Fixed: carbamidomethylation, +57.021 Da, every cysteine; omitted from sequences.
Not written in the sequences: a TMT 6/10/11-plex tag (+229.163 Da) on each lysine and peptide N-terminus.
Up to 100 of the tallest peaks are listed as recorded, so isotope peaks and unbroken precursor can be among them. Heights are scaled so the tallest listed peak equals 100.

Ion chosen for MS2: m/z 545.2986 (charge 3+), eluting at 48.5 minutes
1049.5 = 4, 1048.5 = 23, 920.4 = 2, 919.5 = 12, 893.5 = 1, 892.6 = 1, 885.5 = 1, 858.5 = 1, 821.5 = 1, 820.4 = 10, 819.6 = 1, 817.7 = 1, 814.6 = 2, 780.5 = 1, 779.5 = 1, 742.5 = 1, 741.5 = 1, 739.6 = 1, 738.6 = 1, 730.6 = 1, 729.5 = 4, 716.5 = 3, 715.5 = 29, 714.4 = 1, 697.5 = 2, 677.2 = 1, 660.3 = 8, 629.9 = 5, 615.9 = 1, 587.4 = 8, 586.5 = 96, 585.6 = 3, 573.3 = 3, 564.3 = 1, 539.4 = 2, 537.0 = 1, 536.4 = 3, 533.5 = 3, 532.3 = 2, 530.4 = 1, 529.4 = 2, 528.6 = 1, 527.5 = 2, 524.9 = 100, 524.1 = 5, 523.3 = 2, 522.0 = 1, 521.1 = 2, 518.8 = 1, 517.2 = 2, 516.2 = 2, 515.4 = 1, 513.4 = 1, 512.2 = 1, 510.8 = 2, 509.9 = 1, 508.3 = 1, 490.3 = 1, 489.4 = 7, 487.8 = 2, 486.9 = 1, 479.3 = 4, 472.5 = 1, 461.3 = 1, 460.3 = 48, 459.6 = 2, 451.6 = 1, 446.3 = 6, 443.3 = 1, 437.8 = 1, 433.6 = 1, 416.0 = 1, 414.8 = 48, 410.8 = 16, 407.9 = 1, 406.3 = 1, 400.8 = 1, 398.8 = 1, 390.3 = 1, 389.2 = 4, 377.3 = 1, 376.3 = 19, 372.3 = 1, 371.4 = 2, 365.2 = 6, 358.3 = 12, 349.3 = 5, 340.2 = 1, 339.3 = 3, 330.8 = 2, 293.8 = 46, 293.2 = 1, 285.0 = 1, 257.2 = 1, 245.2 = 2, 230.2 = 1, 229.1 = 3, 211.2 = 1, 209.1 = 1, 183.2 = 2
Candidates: {"AACQCVEPIK": "confident, 99%"}
Modifications: only the fixed ones; Formula: C64[13C]8H122N16[15N]2O20S2; Theoretical neutral mass: 1632.8733 Da; Cleavages seen: 6 of 9; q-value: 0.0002; From protein: Ribonucleases P/MRP protein subunit POP1 (POP1, Q99575)
Peak labels: {"293.8": "y3++", "358.3": "y1-H2O or y4++", "376.3": "y1", "377.3": "y1 M+1", "410.8": "b5++", "460.3": "b6++", "489.4": "y2", "490.3": "y2 M+1", "524.9": "b7++", "573.3": "b8++", "586.5": "y3", "587.4": "y3 M+1", "629.9": "b9++", "660.3": "b4", "697.5": "y4-H2O", "715.5": "y4", "716.5": "y4 M+1", "814.6": "y5", "820.4": "b5", "821.5": "b5 M+1", "919.5": "b6", "920.4": "b6 M+1", "1048.5": "b7", "1049.5": "b7 M+1"}

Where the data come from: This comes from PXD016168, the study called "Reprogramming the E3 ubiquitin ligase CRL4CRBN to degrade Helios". Sample organism: Homo sapiens. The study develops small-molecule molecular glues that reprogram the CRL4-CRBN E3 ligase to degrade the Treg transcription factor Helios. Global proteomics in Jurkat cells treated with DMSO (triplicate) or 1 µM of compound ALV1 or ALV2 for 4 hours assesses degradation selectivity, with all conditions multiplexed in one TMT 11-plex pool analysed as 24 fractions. Sample details: run type: fraction series; strain: Jurkat; material: cells; health: T-cell acute lymphoblastic leukemia cell line; time: 4 hours; tmt channels: vehicle (DMSO) x3, ALV1 1 µM, ALV2 1 µM; fraction: 16. For digestion, trypsin was used. Acquired on Orbitrap Fusion Lumos with CID. The fragment scans are low resolution (about ±0.5 m/z).